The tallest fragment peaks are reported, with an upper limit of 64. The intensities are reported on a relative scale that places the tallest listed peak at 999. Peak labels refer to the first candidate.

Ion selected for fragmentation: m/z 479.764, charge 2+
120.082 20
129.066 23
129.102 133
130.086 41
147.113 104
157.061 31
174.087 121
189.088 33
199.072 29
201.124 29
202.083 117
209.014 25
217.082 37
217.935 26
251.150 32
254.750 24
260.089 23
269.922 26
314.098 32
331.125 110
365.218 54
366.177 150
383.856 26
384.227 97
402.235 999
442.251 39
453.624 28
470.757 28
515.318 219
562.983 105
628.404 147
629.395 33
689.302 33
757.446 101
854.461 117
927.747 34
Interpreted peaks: y1-H2O = 129.10, y1-NH3 = 130.09, y1 = 147.11, a2 = 174.09, internal SE-CO = 189.09, internal SE-H2O = 199.07, b2 = 202.08, internal SE = 217.08, b3-NH3 = 314.10, b3 = 331.13, y4-H2O = 384.23, y4 = 402.24, precursor-H2O++ = 470.76, y5 = 515.32, y6 = 628.40, y7 = 757.45
Candidates, best first:
* NSEIIPGTK 99%
PTMs: none
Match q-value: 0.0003
Protein: Uncharacterized protein LOC113493553 (LOC113493553, A0A7E5VGM1)
Protein positions: 576-584
Order not shown by the fragments: N1-S2, P6-T8

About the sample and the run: Organisms in this study: Spodoptera frugiperda and Trichoplusia ni. Conditions of this sample: strain: High Five; material: cells; extract: tryptic peptides, high pH reversed-phase prefractionated; method: MaxQuant Andromeda peak list, HCD FTMS. Peptides were produced with trypsin as the protease. Where isotope peaks gave a fragment's charge, it was converted to its singly charged m/z.